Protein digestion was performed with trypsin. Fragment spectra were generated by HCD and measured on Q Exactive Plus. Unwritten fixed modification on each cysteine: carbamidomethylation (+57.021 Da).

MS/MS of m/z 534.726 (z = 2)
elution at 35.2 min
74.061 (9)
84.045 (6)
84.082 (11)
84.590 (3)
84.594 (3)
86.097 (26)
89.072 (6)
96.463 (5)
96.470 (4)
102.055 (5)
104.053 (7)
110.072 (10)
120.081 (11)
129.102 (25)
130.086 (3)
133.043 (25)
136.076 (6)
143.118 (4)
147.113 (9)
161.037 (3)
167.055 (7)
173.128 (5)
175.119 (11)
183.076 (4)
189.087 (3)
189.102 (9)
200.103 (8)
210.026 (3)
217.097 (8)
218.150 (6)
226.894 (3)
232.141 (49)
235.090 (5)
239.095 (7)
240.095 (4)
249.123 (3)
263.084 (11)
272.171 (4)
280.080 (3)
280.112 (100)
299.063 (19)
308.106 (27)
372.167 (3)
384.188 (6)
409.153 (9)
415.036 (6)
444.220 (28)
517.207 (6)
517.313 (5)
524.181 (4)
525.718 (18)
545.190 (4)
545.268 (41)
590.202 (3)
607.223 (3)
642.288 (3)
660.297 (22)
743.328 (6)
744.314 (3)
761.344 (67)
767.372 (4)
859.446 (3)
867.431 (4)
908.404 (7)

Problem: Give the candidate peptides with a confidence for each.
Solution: CFTDTPDGR - confident

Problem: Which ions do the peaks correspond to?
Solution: {"74.061": "imm. T", "120.081": "imm. F", "133.043": "a1", "175.119": "y1", "232.141": "y2", "249.123": "FT internal", "280.112": "a2", "308.106": "b2", "372.167": "y7-H2O++", "409.153": "b3", "444.220": "y4", "524.181": "b4", "525.718": "prec-H2O++", "545.268": "y5", "607.223": "b5-H2O", "642.288": "y6-H2O", "660.297": "y6", "743.328": "y7-H2O", "744.314": "y7-NH3", "761.344": "y7", "908.404": "y8"}

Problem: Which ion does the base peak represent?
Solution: The annotation at m/z 280.112 is a2, which stands for the first 2 residues (CF), charge 1+, minus CO.

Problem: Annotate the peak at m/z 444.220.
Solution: m/z 444.220 is due to y4, that is, the last 4 residues (PDGR), charge 1+.

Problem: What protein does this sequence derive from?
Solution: Integrin beta (WBGene00114984, A0A8R1YL42, Pristionchus pacificus), residues 633 to 641.